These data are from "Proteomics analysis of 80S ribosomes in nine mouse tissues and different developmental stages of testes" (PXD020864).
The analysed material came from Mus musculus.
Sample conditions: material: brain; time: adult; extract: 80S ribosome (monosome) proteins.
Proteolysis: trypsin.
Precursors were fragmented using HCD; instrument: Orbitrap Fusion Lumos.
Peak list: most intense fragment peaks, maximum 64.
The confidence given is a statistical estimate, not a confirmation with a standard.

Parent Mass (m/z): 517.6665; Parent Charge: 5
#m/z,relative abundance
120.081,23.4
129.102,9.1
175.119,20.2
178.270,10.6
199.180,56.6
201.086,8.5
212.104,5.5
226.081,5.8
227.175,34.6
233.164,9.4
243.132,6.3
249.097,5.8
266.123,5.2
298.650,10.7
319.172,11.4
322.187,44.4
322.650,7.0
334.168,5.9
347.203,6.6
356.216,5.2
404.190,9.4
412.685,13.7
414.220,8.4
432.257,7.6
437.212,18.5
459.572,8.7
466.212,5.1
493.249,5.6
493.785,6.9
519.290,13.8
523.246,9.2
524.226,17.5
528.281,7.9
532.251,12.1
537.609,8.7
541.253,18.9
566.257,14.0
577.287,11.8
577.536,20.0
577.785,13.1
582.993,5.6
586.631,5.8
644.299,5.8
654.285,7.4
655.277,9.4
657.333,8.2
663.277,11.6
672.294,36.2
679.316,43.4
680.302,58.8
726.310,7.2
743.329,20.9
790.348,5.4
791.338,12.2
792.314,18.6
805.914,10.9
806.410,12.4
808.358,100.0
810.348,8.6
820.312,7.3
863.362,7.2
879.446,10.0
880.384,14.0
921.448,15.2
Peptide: ARTDHGADIVSRPPHFPGGPSLGSR (probable, 90%)
Elemental formula: C111H174N38O34; Precursor mass error: -3.6 ppm; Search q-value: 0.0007; Protein's organism: Mus musculus; Precursor neutral mass: 2583.296 Da; Order taken from the database: A1-D8, I9-P13, P14-H15, P17-P20, G23-S24
Fragment assignments: 120.081 [immonium F] | 175.119 [y_1] | 319.172 [y_3] | 412.685 [b_8^2] | 414.220 [y_9^2] | 432.257 [y_4] | 459.572 [b_13^3] | 519.290 [y_5] | 537.609 [b_15^3] | 586.631 [b_16^3] | 805.914 [b_15^2] | 806.410 [b_15^2 iso1] | 879.446 [b_16^2]
Probably co-isolated: QHAFGMAENEDFR, charge 3, m/z 517.89; its peaks: 266.123 [b_2] | 322.187 [y_2] | 437.212 [y_3] | 541.253 [b_5] | 566.257 [y_4] | 672.294 [b_6] | 680.302 [y_5] | 743.329 [b_7] | 880.384 [y_7]